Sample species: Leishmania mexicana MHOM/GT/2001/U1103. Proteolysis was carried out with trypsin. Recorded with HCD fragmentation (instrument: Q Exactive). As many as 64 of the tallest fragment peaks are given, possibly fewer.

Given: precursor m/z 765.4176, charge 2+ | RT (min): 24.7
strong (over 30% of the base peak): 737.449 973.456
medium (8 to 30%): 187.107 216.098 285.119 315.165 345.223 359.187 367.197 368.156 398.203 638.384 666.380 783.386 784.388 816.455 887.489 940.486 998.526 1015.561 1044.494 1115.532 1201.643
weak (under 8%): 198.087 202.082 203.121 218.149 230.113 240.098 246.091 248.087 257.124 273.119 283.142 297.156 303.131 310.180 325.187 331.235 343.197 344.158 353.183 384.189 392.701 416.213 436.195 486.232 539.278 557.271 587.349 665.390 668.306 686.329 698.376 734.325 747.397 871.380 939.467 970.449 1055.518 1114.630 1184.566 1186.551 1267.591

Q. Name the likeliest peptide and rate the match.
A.
1) LSQSVQATQQQIAK (confidence 99%)

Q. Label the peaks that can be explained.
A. 218.149 (y2), 331.235 (y3), 398.203 (b4-H2O), 416.213 (b4), 587.349 (y5), 698.376 (y6-NH3), 816.455 (y7), 887.489 (y8), 998.526 (y9-NH3), 1015.561 (y9), 1114.630 (y10), 1201.643 (y11)

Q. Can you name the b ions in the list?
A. b4.